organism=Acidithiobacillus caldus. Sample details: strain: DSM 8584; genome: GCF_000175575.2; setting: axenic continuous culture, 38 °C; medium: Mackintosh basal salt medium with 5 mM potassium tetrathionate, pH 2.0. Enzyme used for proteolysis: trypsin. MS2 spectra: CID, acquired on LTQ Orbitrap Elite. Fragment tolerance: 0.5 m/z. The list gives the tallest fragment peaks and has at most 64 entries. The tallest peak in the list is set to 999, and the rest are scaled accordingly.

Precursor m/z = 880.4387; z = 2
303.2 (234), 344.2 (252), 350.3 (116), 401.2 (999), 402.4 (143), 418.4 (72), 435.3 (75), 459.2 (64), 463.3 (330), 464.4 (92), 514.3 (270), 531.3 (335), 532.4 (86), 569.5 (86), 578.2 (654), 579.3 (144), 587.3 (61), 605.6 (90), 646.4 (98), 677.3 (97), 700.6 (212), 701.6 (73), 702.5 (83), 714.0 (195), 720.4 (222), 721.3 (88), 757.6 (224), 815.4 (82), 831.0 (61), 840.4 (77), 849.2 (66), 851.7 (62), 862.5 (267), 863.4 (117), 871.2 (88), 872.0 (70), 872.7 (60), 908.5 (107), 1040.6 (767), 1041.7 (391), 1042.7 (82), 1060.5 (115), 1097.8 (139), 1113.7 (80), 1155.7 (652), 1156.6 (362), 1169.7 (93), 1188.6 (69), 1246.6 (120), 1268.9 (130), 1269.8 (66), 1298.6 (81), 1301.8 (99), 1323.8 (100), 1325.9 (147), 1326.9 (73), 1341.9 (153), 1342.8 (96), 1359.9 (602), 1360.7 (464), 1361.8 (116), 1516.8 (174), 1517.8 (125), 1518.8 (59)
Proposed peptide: VFSTGIDPQDWIPER
Estimated probability: 99%
Runners-up: n/a
Modified residues: none | Precursor error: +2.9 ppm | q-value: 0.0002 | Observed mass: 1758.863 Da
Annotation:
mz,ion
401.2,y3
402.4,y3+i
418.4,b4-NH3
435.3,b4
514.3,y4
578.2,y9²⁺
587.3,b6-H2O
605.6,b6
700.6,y5
701.6,y5+i
702.5,b7-H2O
714.0,y12²⁺
720.4,b7
721.3,b7+i
757.6,y13²⁺
815.4,y6
831.0,y14²⁺
1040.6,y8
1041.7,y8+i
1060.5,b10
1155.7,y9
1156.6,y9+i
1246.6,b11
1268.9,y10
1269.8,y10+i
1325.9,y11
1326.9,y11+i
1341.9,b12-H2O
1359.9,b12
1360.7,b12+i